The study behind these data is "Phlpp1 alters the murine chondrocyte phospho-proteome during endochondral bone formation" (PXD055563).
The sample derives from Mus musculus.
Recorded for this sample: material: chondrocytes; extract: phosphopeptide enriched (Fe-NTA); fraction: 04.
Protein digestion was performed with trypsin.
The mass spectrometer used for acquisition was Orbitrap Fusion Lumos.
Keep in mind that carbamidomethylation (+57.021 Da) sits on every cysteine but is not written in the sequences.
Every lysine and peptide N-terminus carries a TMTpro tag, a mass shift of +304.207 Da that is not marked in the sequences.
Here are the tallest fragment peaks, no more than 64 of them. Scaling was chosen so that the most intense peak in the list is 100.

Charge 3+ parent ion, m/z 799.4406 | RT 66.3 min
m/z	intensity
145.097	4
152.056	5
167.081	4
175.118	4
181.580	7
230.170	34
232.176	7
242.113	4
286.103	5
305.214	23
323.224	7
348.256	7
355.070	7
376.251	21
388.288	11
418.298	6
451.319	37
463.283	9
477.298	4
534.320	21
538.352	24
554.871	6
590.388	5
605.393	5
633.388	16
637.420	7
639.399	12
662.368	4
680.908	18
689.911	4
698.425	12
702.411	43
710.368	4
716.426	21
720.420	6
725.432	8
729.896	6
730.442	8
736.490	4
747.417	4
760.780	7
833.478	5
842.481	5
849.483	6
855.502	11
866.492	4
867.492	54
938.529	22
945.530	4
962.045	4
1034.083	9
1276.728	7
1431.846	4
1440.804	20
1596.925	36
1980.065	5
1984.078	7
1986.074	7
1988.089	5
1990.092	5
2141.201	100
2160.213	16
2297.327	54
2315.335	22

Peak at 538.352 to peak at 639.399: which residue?
The separation is 101.047, consistent with threonine (T) at residue mass 101.048.

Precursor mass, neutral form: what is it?
Multiplying (m/z − 1.00728) by 3 gives a neutral mass of 2395.300 Da.

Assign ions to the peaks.
m/z 451.319: y1 +K
m/z 538.352: y2 +S
m/z 639.399: y3 +T
m/z 867.492: y5 +PM
m/z 938.529: y6 +A
m/z 1596.925: y9 +PEK
m/z 376.251: b1 +A
m/z 463.283: b2 +S
m/z 534.320: b3 +A
m/z 633.388: b4 +V
m/z 729.896: b8^2
m/z 849.483: y5-18
m/z 833.478: y10-98^2
m/z 962.045: y13-98^2
m/z 702.411: b5-98
m/z 680.908: b8-98^2
m/z 1431.846: b9-98
m/z 716.426: b9-98^2
m/z 348.256: a1
m/z 605.393: a4
m/z 730.442: internal PEKA
m/z 305.214: tag ion

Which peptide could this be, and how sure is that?
ASAVS[+79.9663]PEKAPMTSK
P(correct): 0.99
Lower-ranked matches: none

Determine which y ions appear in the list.
y1, y2, y3, y5, y6 and y9.

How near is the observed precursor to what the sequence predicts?
Computed m/z 799.4407, giving -0.2 ppm error.

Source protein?
Treacle protein (Tcof1, O08784), residues 1212 to 1225.